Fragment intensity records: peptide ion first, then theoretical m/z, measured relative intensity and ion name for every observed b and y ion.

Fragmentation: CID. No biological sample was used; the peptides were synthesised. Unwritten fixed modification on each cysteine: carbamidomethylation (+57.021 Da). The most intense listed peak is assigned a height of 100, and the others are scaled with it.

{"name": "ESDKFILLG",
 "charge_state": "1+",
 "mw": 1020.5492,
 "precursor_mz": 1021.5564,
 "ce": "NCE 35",
 "peak_list": [[460.2038,3,"b4"],[607.2722,7,"b5"],[690.4549,3,"y6"],[720.3563,24,"b6"],[805.4818,4,"y7"],[833.4404,35,"b7"],[892.5139,2,"y8"],[946.5244,100,"b8"]]}

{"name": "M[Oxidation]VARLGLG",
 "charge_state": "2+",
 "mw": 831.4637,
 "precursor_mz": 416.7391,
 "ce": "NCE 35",
 "peak_list": [[189.1234,8,"y2"],[246.1448,4,"y3"],[247.1111,19,"b2"],[293.6872,2,"y6^2"],[318.1482,9,"b3"],[322.6811,20,"b6^2"],[343.2214,2,"y7^2"],[359.2289,11,"y4"],[379.2231,100,"b7^2"],[474.2493,13,"b4"],[515.3300,14,"y5"],[586.3671,89,"y6"],[587.3334,37,"b5"],[644.3549,39,"b6"],[685.4355,6,"y7"],[757.4389,1,"b7"]]}

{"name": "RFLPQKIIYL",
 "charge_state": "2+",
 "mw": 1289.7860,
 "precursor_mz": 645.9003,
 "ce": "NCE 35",
 "peak_list": [[295.1652,30,"y2"],[304.1768,4,"b2"],[389.2471,18,"y6^2"],[408.2493,5,"y3"],[417.2609,100,"b3"],[442.2793,36,"b7^2"],[498.8213,45,"b8^2"],[514.3137,15,"b4"],[521.3334,3,"y4"],[567.8497,7,"y9^2"],[580.3530,57,"b9^2"],[642.3722,2,"b5"],[770.4672,22,"b6"],[777.4869,1,"y6"],[874.5397,8,"y7"],[883.5512,41,"b7"],[996.6353,39,"b8"],[1134.6921,1,"y9"],[1159.6986,3,"b9"]]}

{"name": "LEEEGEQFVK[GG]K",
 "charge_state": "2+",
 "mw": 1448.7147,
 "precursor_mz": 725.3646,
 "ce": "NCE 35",
 "peak_list": [[243.1339,25,"b2"],[372.1765,20,"b3"],[382.2267,1,"y5^2"],[389.2507,73,"y2"],[475.2587,4,"y7^2"],[488.3191,43,"y3"],[501.2191,19,"b4"],[539.7800,9,"y8^2"],[558.2406,4,"b5"],[604.3013,73,"y9^2"],[635.3875,64,"y4"],[652.3119,2,"b10^2"],[668.8226,96,"y10^2"],[687.2832,18,"b6"],[763.4461,48,"y5"],[815.3417,19,"b7"],[892.4887,23,"y6"],[949.5101,100,"y7"],[962.4102,17,"b8"],[1061.4786,41,"b9"],[1078.5527,53,"y8"],[1207.5953,41,"y9"],[1303.6165,50,"b10"],[1336.6379,2,"y10"]]}

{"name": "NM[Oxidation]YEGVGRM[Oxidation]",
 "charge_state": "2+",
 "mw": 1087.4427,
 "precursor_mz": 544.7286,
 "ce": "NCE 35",
 "peak_list": [[166.0532,2,"y1"],[262.0856,25,"b2"],[322.1544,3,"y2"],[379.1758,47,"y3"],[414.1895,2,"y7^2"],[425.1489,11,"b3"],[462.2056,6,"b8^2"],[478.2442,21,"y4"],[487.7072,17,"y8^2"],[535.2657,100,"y5"],[554.1915,8,"b4"],[611.2130,3,"b5"],[664.3083,23,"y6"],[710.2814,13,"b6"],[827.3716,49,"y7"],[923.4040,9,"b8"]]}

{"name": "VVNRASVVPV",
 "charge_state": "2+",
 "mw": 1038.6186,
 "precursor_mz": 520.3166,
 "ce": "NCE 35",
 "peak_list": [[215.1390,52,"y2"],[314.2074,13,"y3"],[363.7165,2,"b7^2"],[413.2758,10,"y4"],[461.7771,8,"b9^2"],[470.7823,3,"y9^2"],[627.3573,3,"b6"],[726.4257,20,"b7"],[727.4461,7,"y7"],[825.4941,100,"b8"],[841.4890,1,"y8"]]}

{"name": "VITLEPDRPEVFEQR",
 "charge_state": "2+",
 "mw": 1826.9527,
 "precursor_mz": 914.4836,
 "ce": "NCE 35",
 "peak_list": [[303.1775,40,"y2"],[314.2074,5,"b3"],[432.2201,2,"y3"],[511.2875,2,"b9^2"],[530.7803,100,"y8^2"],[556.3341,8,"b5"],[579.2885,8,"y4"],[636.8202,48,"y10^2"],[678.3569,43,"y5"],[701.3415,2,"y11^2"],[757.8835,20,"y12^2"],[768.4138,4,"b7"],[807.3995,7,"y6"],[808.4073,11,"y13^2"],[827.4278,1,"b14^2"],[904.4523,41,"y7"],[924.5149,9,"b8"],[1060.5535,26,"y8"],[1150.6102,33,"b10"],[1249.6787,8,"b11"],[1272.6332,4,"y10"],[1396.7471,8,"b12"],[1525.7897,59,"b13"],[1653.8483,12,"b14"]]}

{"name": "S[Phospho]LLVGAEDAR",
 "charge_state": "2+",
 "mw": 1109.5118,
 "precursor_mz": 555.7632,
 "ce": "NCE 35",
 "peak_list": [[175.1190,3,"y1"],[246.1561,6,"y2"],[281.0897,5,"b2"],[361.1830,7,"y3"],[394.1738,63,"b3"],[415.7220,5,"y8^2"],[472.2640,2,"y9^2"],[490.2256,12,"y4"],[493.2422,50,"b4"],[561.2627,2,"y5"],[618.2842,100,"y6"],[621.3008,3,"b6"],[717.3526,64,"y7"],[750.3433,7,"b7"],[830.4366,8,"y8"],[865.3703,6,"b8"],[936.4074,2,"b9"]]}

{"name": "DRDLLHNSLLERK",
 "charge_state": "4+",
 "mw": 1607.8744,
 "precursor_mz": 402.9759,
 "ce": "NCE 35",
 "peak_list": [[147.1128,2,"y1"],[152.1106,13,"y2^2"],[216.6319,1,"y3^2"],[250.6268,1,"b4^2"],[272.1353,2,"b2"],[273.1739,14,"y4^2"],[303.2139,9,"y2"],[307.1689,4,"b5^2"],[317.8263,13,"b8^3"],[329.7159,2,"y5^2"],[332.8577,40,"y8^3"],[370.5524,9,"y9^3"],[373.2320,6,"y6^2"],[375.6983,18,"b6^2"],[387.1623,30,"b3"],[408.2471,9,"y10^3"],[430.2534,25,"y7^2"],[432.2565,63,"y3"],[446.5894,1,"y11^3"],[476.2358,100,"b8^2"],[488.2635,27,"b12^3"],[498.7829,87,"y8^2"],[500.2463,34,"b4"],[532.7778,42,"b9^2"],[545.3406,39,"y4"],[555.3250,11,"y9^2"],[589.3198,8,"b10^2"],[613.3304,22,"b5"],[653.8411,20,"b11^2"],[658.4246,2,"y5"],[731.8917,2,"b12^2"],[745.4567,3,"y6"],[750.3893,2,"b6"],[859.4996,2,"y7"]]}

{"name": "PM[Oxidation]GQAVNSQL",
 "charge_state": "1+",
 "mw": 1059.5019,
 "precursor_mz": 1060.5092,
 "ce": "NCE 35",
 "peak_list": [[430.1755,44,"b4"],[461.2354,2,"y4"],[501.2126,22,"b5"],[560.3038,13,"y5"],[600.2810,100,"b6"],[631.3409,4,"y6"],[714.3239,64,"b7"],[801.3560,21,"b8"],[816.4210,48,"y8"],[929.4146,82,"b9"],[963.4564,4,"y9"]]}